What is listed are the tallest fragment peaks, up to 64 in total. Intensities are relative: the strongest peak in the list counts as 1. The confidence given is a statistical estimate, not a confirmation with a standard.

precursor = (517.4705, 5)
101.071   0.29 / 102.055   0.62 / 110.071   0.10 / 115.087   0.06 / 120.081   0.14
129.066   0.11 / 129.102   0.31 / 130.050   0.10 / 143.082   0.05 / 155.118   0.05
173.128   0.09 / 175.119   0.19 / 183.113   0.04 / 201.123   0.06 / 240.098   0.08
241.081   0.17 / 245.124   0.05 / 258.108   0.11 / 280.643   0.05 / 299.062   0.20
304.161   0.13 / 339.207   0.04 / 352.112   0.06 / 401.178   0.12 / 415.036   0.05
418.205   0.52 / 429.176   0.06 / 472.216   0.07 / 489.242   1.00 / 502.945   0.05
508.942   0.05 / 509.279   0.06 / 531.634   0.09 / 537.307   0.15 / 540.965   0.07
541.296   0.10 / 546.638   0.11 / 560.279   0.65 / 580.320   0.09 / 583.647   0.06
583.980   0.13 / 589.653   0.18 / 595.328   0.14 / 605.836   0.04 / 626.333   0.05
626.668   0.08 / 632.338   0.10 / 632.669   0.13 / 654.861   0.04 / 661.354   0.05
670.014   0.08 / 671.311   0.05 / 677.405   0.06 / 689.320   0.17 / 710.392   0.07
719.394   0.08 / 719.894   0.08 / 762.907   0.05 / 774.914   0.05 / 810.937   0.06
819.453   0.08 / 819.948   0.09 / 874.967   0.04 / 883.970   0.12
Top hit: KAVIQHFQEKVESLEQEAANER (99%)
Modifications: none
Calculated mass: 2582.3089 Da
Explained intensity: 73%
Protein: Amyloid-beta precursor protein (App, P12023)
Taxon: Mus musculus
Measured neutral mass: 2582.316 Da
Order not shown by the fragments: K1-H6, F7-E9, K10-E12
Peak annotations:
175.119  y1
304.161  y2
418.205  y3
489.242  y4
245.124  y4++
560.279  y5
280.643  y5++
689.320  y6
677.405  b6
339.207  b6++
541.296  b9++
719.394  b12++
762.907  b13++
508.942  b13+++
819.453  b14++
546.638  b14+++
883.970  b15++
589.653  b15+++
632.338  b16+++
401.178  y3-NH3
472.216  y4-NH3
671.311  y6-H2O
183.113  b2-NH3
710.392  b12-H2O++
810.937  b14-NH3++
874.967  b15-H2O++
115.087  internal AA-CO
143.082  internal AA
173.128  internal SL-CO
201.123  internal SL
240.098  internal QE-H2O
258.108  internal QE
101.071  imm Q
102.055  imm E
110.071  imm H
120.081  imm F
509.279  b13+++ isotope
632.669  b16+++ isotope
719.894  b12++ isotope
819.948  b14++ isotope

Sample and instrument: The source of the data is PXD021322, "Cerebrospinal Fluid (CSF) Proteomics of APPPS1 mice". The sample was taken from Mus musculus. Sample details: material: cerebrospinal fluid; time: adult. Peptides were produced with trypsin as the protease. Instrument: Q Exactive, HCD.